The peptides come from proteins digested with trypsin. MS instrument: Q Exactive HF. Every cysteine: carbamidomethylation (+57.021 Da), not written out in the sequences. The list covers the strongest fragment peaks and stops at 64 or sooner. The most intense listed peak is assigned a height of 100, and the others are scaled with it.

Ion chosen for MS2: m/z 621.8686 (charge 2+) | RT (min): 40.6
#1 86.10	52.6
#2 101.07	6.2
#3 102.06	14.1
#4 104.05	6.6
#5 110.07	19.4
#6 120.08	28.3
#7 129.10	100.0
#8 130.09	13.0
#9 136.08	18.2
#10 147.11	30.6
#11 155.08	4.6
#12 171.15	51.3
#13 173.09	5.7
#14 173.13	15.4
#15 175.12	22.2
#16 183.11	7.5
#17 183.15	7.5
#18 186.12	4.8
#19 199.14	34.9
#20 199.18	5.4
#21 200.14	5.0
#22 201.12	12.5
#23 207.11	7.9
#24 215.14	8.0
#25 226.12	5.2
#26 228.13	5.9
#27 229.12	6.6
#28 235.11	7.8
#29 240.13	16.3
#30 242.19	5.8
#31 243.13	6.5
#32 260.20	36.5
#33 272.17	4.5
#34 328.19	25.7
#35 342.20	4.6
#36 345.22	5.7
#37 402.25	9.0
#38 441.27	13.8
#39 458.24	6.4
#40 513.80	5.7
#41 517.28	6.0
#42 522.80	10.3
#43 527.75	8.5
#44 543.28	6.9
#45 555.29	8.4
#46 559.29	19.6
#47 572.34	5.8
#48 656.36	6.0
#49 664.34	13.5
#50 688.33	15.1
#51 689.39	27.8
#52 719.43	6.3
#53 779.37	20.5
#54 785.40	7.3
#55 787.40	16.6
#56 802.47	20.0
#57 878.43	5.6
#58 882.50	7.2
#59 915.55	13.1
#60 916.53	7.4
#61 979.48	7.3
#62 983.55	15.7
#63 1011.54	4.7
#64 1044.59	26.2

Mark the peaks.
- 147.11: y1
- 260.20: y2
- 689.39: y6
- 802.47: y7
- 915.55: y8
- 1044.59: y9
- 522.80: y9^2+
- 572.34: y10^2+
- 199.14: b2
- 328.19: b3
- 441.27: b4
- 983.55: b9
- 129.10: y1-H2O
- 130.09: y1-NH3
- 242.19: y2-H2O
- 513.80: y9-H2O^2+
- 171.15: a2
- 186.12: int. GK
- 201.12: int. VE-CO
- 215.14: int. EL-CO
- 229.12: int. VE
- 243.13: int. EL
- 342.20: int. VEL
- 86.10: immonium L/I
- 102.06: immonium E

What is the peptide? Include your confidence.
* VVELIGKEDIK (confidence 0.99)
Probable second peptide in the scan: EKPDTNEATVDFDVQR [z=3] - y1 175.12, y3 402.25, y4 517.28, y5 664.34, y6 779.37